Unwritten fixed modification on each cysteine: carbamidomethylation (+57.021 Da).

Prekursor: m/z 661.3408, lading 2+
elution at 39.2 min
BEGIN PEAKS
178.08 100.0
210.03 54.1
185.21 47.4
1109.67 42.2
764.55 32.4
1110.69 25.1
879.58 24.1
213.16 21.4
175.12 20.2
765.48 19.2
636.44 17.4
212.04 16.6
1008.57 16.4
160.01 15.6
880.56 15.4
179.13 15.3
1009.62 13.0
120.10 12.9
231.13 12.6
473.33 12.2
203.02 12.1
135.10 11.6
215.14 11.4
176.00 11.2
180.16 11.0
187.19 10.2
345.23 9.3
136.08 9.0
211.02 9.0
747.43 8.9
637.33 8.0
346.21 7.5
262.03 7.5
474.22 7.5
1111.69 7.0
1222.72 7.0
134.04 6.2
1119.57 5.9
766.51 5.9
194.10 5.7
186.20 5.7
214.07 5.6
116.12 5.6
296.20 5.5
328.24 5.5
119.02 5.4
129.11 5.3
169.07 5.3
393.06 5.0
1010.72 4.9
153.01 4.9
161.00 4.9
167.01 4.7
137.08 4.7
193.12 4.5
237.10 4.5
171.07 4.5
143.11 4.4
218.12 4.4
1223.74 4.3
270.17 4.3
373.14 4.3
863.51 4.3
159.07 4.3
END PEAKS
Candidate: VLTDEQYQAVR - tentative; or VLTEDQYQAVR - speculative
The fragments do not clearly separate these candidates.
Fragment annotation (best match): 185.21 a2, 1109.67 y9, 764.55 y6, 1110.69 y9 iso1, 213.16 b2, 175.12 y1, 765.48 y6 iso1, 636.44 y5, 1008.57 y8, 1009.62 y8 iso1, 473.33 y4, 345.23 y3, 747.43 y6-NH3, 637.33 y5 iso1, 1222.72 y10, 1119.57 a10, 296.20 b3-H2O, 328.24 y3-NH3, 1223.74 y10 iso1

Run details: The digestion used trypsin. Ion dissociation was performed by HCD. Low-resolution MS/MS; allow 0.5 m/z on fragment masses.